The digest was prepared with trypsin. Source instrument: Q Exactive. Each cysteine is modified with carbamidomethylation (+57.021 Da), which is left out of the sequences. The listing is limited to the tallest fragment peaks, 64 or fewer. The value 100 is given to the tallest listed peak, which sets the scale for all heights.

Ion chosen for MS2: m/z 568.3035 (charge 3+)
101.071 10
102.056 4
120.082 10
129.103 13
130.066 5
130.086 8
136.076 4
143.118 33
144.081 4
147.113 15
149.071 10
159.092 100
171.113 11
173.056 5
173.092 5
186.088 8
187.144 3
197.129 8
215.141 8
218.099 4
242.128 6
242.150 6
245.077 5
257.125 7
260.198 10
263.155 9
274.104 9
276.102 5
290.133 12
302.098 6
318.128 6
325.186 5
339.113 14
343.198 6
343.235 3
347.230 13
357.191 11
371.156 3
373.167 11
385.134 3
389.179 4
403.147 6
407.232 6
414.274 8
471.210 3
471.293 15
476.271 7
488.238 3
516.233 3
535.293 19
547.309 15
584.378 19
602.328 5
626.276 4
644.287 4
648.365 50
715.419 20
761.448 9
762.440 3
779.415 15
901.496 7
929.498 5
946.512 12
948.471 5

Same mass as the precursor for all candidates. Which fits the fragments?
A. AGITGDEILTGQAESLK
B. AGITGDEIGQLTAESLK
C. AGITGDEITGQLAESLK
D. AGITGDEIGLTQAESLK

It's B: AGITGDEIGQLTAESLK. Series b and y, matched ions: 9 for A, 11 for B, 9 for C and 9 for D.

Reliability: 99%
Fragment annotation:
| m/z | ion |
|---|---|
| 101.071 | a(2) |
| 102.056 | imm E |
| 129.103 | y(1)-18 |
| 130.086 | y(1)-17 |
| 147.113 | y(1) |
| 242.150 | b(3) |
| 260.198 | y(2) |
| 274.104 | int TGD |
| 302.098 | int GDE |
| 325.186 | b(4)-18 |
| 343.198 | b(4) |
| 347.230 | y(3) |
| 403.147 | int TGDE |
| 476.271 | y(4) |
| 547.309 | y(5) |
| 626.276 | b(7)-18 |
| 644.287 | b(7) |
| 648.365 | y(6) |
| 761.448 | y(7) |
| 779.415 | y(15)-17(2+) |
| 929.498 | y(9)-17 |
| 946.512 | y(9) |